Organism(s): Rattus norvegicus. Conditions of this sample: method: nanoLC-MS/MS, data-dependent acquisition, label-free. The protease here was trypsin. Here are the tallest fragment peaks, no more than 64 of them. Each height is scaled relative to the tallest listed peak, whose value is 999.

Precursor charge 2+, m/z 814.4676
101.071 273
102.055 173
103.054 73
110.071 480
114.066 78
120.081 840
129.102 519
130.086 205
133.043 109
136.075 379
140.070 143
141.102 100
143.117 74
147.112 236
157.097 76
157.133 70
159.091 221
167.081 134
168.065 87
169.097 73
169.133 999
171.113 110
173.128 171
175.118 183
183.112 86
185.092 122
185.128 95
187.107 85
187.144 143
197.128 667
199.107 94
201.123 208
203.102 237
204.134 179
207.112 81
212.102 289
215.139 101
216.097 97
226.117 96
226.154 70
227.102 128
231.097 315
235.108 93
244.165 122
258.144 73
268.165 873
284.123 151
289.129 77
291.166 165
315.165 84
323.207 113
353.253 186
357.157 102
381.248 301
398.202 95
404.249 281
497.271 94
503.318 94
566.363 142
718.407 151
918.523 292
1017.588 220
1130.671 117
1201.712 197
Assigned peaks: 102.055 (E immonium); 129.102 (y1-H2O); 130.086 (y1-NH3); 147.112 (y1); 187.107 (y2-NH3); 203.102 (a2); 204.134 (y2); 231.097 (b2); 258.144 (LSG internal); 268.165 (PVA internal); 291.166 (y3); 315.165 (SLN internal); 381.248 (PVAL internal); 404.249 (y4); 503.318 (y5); 718.407 (y7); 918.523 (y9); 1017.588 (y10); 1130.671 (y11); 1201.712 (y12)
Top hit: TEPVALVSLNTVLSGK
Probability correct: 99%
Competing matches: n/a
Monoisotopic mass: 1626.9192 Da
Mass error: +0.9 ppm
Share of listed intensity explained: 37%
Cleavages seen: 11 of 15
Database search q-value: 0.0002
Protein match: Leukemia inhibitory factor receptor (Lifr, O70535)
Position in protein: 178-193
Protein's organism: Rattus norvegicus
Precursor neutral mass: 1626.921 Da
Order taken from the database: T1-E2, P3-V4, S8-L9, N10-T11